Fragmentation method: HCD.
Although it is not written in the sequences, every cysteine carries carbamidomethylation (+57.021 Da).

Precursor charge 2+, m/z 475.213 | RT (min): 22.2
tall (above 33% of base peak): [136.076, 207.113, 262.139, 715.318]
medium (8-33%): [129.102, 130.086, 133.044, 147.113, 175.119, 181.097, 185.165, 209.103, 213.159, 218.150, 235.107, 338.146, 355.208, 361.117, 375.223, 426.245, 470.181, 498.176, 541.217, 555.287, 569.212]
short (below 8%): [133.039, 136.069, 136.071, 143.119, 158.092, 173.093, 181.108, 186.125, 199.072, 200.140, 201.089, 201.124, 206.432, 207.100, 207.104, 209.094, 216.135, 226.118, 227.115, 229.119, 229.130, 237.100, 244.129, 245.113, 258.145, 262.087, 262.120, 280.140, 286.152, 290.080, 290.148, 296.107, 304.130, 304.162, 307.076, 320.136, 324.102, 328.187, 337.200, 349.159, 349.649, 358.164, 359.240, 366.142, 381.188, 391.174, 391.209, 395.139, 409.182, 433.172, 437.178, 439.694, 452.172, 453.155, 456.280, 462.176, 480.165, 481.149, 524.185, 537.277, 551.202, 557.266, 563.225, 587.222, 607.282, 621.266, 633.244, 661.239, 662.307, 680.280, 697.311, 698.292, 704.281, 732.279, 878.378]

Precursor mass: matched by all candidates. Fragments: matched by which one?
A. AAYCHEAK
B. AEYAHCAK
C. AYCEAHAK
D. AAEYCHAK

C (AYCEAHAK).

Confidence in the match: 0.99
Fragment matches: 129.102: y1-H2O+, 130.086: y1-NH3+, 133.044: imm. C(cam), 136.076: imm. Y, 147.113: y1+, 173.093: EA-CO internal, 181.108: AH-CO internal, 200.140: y2-H2O+, 201.089: EA internal, 201.124: y2-NH3+, 207.113: a2+, 209.103: AH internal, 218.150: y2+, 235.107: b2+, 262.087: CE-CO internal, 280.140: AHA internal, 290.080: CE internal, 296.107: YC-CO internal, 320.136: EAH-H2O internal, 324.102: YC internal, 337.200: y3-H2O+, 338.146: EAH internal, 349.159: y6-H2O++, 349.649: y6-NH3++, 355.208: y3+, 358.164: y6++, 361.117: CEA internal, 395.139: b3+, 409.182: EAHA internal, 426.245: y4+, 439.694: y7++, 498.176: CEAH internal, 524.185: b4+, 537.277: y5-H2O+, 555.287: y5+, 697.311: y6-H2O+, 698.292: y6-NH3+, 704.281: a6+, 715.318: y6+, 732.279: b6+, 878.378: y7+